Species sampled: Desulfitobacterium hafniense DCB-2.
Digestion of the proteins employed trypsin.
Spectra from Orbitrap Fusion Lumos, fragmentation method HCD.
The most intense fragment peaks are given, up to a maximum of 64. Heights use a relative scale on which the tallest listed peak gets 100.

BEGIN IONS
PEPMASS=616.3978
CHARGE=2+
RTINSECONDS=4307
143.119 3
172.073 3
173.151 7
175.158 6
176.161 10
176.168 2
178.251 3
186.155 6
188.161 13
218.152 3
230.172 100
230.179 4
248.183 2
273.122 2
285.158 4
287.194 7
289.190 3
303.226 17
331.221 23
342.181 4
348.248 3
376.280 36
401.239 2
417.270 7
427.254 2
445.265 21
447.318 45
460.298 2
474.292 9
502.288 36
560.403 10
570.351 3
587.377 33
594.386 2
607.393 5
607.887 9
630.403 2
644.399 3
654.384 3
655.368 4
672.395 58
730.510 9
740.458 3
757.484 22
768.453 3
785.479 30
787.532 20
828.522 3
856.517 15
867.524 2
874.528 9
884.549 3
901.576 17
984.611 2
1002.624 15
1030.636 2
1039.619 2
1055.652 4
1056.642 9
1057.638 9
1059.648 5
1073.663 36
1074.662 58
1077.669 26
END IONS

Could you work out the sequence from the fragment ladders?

The 2+ precursor at m/z 616.3978 corresponds to a neutral mass of 1230.781 Da.

y ladder, read from the C-terminal end, beginning with water plus a proton (19.018):
y1 376.280: +357.262 = K(+229.16)
y2 447.318: +71.038 = A
y3 560.403: +113.085 = L/I
y5 730.510: +170.107 = a gap that fits A + V, or G + L/I (order open)
y6 787.532: +57.022 = G
y7 901.576: +114.044 = N
Step from the final y ion to the whole peptide (MH+): 330.21 = T with the terminal +229.16

In the b series, reading runs from the N-terminus and begins at a proton (1.007):
b1 331.221: +330.214 = T with the terminal +229.16
b2 445.265: +114.044 = N
b3 502.288: +57.023 = G
b5 672.395: +170.107 = a gap that fits A + V, or G + L/I (order open)
b6 785.479: +113.084 = L/I
b7 856.517: +71.038 = A
Gap from the last b ion to MH+ - H2O: 357.26 = K(+229.16)

Putting the steps together: (tmt)-TNG[170.107]LAK(tmt). This is not a full sequence. Any L could be I.

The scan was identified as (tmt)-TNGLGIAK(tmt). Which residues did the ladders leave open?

The gap of 170.107 is LG, calculated 170.106.
Peptide mass: 1230.770 Da (calculated).

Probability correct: 0.99
Ions assigned:
internal NG	172.073
whole tag	230.172
internal NGL	285.158
a1	303.226
b1	331.221
internal NGLG	342.181
y1	376.280
a2	417.270
b2-H2O	427.254
b2	445.265
y2	447.318
a3	474.292
b3	502.288
y3	560.403
precursor-H2O^2	607.393
precursor-NH3^2	607.887
a5	644.399
b5-H2O	654.384
b5-NH3	655.368
b5	672.395
y5	730.510
a6	757.484
b6-NH3	768.453
b6	785.479
y6	787.532
a7	828.522
b7	856.517
y7-NH3	884.549
y7	901.576